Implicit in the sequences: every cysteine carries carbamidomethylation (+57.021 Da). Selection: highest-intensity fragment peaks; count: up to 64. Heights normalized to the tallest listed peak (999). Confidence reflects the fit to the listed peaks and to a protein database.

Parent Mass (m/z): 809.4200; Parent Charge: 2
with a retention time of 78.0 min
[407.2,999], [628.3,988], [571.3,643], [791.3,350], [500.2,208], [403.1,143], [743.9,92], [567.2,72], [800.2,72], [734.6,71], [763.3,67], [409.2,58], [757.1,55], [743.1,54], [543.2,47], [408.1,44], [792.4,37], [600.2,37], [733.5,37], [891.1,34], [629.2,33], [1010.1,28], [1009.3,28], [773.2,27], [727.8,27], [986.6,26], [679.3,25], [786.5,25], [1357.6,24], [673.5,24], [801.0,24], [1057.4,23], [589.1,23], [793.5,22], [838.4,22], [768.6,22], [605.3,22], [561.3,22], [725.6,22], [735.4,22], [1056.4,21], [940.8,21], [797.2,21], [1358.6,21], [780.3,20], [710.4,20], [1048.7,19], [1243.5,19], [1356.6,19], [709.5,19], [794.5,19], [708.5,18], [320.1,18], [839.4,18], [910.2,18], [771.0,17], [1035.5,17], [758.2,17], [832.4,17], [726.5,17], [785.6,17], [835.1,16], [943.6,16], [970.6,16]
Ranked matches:
1. ELTEAELVTAEAVRS (0.80)
Labelled peaks:
561.3	y5
733.5	y7
673.5	b6
786.5	b7
986.6	b9
1057.4	b10
1356.6	b13
543.2	y5-H2O
1357.6	y13-H2O
1358.6	y13-H2O 13C

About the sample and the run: The specimen is from Homo sapiens. Experimental condition: method: Orbitrap Fusion Lumos, chymotrypsin digest, CID. Digestion of the proteins employed chymotrypsin. The peptide ions were fragmented by CID. Fragments were measured at unit resolution, so match them within 0.5 m/z.